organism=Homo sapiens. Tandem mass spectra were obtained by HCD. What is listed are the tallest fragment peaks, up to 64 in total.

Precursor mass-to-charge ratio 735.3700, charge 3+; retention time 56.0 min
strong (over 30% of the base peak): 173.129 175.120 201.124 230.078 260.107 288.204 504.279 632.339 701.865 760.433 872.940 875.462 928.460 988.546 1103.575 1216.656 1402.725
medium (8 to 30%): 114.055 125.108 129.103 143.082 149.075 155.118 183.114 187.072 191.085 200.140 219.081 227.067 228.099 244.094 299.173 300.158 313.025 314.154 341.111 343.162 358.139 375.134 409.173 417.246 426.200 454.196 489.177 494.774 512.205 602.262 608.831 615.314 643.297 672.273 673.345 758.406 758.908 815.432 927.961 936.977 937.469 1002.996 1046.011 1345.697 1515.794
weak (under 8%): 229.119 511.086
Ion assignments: 173.129: a2 | 175.120: y1 | 183.114: b2-H2O | 187.072: internal GE | 191.085: internal SM-CO | 201.124: b2 | 219.081: internal SM | 229.119: internal LD | 230.078: internal DN | 244.094: internal QD | 260.107: internal MQ | 288.204: y2 | 300.158: internal IGE | 314.154: b3-H2O | 343.162: internal DNI | 358.139: internal QDN | 375.134: internal MQD | 417.246: y3 | 489.177: internal MQDN | 494.774: y8^2+ | 504.279: y4 | 608.831: y10^2+ | 615.314: y5-NH3 | 632.339: y5 | 672.273: b6-NH3 | 673.345: y11^2+ | 701.865: y12^2+ | 758.406: y13^2+ | 758.908: y13^2+ M+1 | 760.433: y6 | 815.432: y14^2+ | 872.940: y15^2+ | 875.462: y7 | 927.961: y16-H2O^2+ | 928.460: y16-NH3^2+ | 936.977: y16^2+ | 988.546: y8 | 1046.011: y18^2+ | 1103.575: y9 | 1216.656: y10 | 1345.697: y11 | 1402.725: y12 | 1515.794: y13
Proposed peptide: LSMQDNIGELDLDKQSELR
Assignment confidence: high, 99%
Could also be: none in contention
Elemental formula: C91H154N26O35S | Precursor mass error: +4.1 ppm | Intensity explained: 81% | Backbone bonds with an ion: 18 of 18 | Taxon: Homo sapiens | Order not fixed by the main ion series: none